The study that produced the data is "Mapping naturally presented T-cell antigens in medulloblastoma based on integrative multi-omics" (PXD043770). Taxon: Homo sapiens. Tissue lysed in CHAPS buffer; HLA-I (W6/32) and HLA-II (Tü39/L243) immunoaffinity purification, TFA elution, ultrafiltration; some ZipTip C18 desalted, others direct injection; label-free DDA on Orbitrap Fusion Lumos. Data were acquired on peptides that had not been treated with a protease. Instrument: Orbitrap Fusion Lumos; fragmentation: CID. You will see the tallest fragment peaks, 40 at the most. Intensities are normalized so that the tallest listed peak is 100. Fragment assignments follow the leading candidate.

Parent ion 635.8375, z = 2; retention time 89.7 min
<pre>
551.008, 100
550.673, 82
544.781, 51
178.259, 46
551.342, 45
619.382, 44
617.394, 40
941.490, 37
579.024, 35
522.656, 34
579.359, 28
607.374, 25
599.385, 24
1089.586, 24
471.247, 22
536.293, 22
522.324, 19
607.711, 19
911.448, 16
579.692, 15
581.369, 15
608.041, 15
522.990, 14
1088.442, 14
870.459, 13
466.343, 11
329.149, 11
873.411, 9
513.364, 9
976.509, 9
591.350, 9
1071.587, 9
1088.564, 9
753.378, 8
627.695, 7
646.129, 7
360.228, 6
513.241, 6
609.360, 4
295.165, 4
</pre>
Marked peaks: b12 (1089.586); y10 (911.448); b11 (976.509); b12-H2O (1071.587); y8 (753.378); b3 (360.228); y2 (295.165)
Top candidate: VFIGTGATGATLY
Confidence in the match: 85%
Close rivals: nothing close
Mods: none; Explained intensity: 8%; Bond coverage: 4 of 12; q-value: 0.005; Protein match: Cytochrome c oxidase subunit NDUFA4 (NDUFA4, O00483); Position in protein: 20-32; Species: Homo sapiens; Measured neutral mass: 1269.660 Da